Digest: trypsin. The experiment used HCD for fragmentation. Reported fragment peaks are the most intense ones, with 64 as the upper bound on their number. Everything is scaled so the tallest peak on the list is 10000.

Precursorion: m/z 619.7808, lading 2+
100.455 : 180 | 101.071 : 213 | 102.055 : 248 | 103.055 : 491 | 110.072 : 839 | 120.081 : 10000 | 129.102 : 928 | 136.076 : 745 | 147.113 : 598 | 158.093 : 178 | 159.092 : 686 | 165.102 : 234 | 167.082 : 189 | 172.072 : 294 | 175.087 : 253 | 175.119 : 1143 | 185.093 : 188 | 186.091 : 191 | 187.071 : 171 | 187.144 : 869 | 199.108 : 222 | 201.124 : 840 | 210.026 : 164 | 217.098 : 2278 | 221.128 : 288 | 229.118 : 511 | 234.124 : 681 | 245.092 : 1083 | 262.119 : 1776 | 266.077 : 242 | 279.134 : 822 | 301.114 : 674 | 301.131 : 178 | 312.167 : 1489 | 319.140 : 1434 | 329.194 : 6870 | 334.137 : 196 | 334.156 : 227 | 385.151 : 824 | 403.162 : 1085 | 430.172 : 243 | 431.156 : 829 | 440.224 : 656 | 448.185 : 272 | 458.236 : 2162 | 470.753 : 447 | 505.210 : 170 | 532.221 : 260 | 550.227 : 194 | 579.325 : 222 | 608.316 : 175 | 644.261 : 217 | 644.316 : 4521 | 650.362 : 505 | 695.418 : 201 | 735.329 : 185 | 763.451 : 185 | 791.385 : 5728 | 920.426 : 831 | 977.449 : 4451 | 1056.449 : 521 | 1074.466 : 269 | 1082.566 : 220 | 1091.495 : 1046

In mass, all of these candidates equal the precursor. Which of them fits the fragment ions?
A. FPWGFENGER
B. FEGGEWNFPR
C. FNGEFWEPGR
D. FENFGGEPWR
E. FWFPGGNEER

C fits best. Per candidate, the matched b and y ions number 2 for A, 3 for B, 11 for C, 3 for D and 3 for E.

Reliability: 99%
Labelled peaks:
102.055,E immonium
120.081,F immonium
158.093,y1-NH3
159.092,W immonium
172.072,int. NG
175.119,y1
187.071,int. GE
234.124,a2
245.092,b2-NH3
262.119,b2
301.114,int. NGE
301.131,b3-H2O
312.167,y3-NH3
319.140,b3
329.194,y3
334.156,int. FW
430.172,b4-H2O
431.156,b4-NH3
440.224,y4-H2O
448.185,b4
458.236,y4
644.316,y5
791.385,y6
920.426,y7
977.449,y8
1074.466,y9-NH3
1091.495,y9